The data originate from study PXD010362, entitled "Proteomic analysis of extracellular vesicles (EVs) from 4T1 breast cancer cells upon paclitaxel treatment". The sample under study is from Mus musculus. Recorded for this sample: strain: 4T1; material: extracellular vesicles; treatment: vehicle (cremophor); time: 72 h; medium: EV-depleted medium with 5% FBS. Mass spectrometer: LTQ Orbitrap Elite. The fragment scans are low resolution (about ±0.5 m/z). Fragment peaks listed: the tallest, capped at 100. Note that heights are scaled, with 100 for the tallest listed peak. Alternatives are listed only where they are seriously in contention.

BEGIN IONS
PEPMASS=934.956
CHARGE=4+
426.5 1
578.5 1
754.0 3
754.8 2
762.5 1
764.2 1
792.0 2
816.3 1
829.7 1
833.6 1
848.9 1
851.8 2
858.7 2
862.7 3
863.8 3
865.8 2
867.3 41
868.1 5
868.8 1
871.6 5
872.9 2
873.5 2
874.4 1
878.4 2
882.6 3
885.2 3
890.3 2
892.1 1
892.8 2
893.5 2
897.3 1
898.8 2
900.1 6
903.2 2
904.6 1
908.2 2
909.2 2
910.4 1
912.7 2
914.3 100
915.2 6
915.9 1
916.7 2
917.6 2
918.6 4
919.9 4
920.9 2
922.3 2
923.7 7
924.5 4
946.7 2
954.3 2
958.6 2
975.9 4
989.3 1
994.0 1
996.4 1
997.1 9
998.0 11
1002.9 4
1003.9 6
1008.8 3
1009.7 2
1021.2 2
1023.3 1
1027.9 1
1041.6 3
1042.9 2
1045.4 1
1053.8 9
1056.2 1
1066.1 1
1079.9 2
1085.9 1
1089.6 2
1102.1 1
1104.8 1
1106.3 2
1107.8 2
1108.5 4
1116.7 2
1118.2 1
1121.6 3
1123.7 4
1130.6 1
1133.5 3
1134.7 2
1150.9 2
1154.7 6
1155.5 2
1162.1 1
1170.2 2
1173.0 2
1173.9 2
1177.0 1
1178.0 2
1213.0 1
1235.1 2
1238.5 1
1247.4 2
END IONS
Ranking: not identified